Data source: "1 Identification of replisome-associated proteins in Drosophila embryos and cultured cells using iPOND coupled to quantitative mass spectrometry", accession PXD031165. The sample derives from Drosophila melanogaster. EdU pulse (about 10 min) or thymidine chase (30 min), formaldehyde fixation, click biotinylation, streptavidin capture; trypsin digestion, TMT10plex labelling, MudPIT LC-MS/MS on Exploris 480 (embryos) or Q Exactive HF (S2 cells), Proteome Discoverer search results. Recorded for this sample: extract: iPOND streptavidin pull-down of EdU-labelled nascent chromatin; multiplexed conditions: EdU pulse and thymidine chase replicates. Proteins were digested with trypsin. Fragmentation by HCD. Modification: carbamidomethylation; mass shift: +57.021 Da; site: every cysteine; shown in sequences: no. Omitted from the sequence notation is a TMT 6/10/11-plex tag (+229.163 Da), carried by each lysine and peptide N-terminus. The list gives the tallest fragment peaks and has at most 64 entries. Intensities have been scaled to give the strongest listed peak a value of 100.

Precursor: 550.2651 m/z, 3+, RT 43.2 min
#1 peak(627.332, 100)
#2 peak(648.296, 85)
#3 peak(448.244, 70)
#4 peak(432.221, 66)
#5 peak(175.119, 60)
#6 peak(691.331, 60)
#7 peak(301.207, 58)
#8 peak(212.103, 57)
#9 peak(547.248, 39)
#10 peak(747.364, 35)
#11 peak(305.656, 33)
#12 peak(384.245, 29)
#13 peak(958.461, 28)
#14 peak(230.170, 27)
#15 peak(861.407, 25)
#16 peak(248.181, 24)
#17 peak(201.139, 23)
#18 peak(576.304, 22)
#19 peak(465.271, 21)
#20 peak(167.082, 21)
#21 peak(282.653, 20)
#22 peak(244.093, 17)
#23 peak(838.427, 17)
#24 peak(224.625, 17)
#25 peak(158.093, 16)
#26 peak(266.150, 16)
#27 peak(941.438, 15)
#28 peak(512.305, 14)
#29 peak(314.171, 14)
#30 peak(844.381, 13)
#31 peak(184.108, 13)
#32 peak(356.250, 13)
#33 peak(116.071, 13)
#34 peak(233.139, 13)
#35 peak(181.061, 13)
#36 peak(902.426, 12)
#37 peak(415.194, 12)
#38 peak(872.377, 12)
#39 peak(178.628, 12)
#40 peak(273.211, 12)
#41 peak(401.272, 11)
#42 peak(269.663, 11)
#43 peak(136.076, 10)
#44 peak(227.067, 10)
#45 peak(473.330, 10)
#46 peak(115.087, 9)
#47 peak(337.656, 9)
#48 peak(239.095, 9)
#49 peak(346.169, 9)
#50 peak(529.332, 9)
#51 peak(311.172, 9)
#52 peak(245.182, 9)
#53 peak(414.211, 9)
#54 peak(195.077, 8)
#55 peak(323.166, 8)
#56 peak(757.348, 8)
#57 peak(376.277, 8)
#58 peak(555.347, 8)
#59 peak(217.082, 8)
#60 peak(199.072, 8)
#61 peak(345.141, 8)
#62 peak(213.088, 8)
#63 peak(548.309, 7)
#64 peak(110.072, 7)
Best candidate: AM[+15.9949]QDPNVTDQER, probability 0.99
Calculated mass: 1647.7725 Da
Precursor mass error: +0.6 ppm
Intensity explained: 70%
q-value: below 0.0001
Residues whose order the peaks leave open: Q10-E11
Fragment matches:
- b4-CH4SO, 627.332
- y5, 648.296
- b2, 448.244
- y3, 432.221
- y1, 175.119
- b4, 691.331
- b1, 301.207
- int PN, 212.103
- y4, 547.248
- y6, 747.364
- b2-CH4SO, 384.245
- y8, 958.461
- tag ion, 230.170
- y7, 861.407
- b3, 576.304
- int QD, 244.093
- b6-CH4SO, 838.427
- y1-NH3, 158.093
- y8-NH3, 941.438
- b3-CH4SO, 512.305
- y7-NH3, 844.381
- int PN-CO, 184.108
- b6, 902.426
- y3-NH3, 415.194
- a1, 273.211
- int PNV, 311.172
- y3-H2O, 414.211
- int TD, 217.082
- int TD-H2O, 199.072
- int TDQ, 345.141
- int DP, 213.088
- a3, 548.309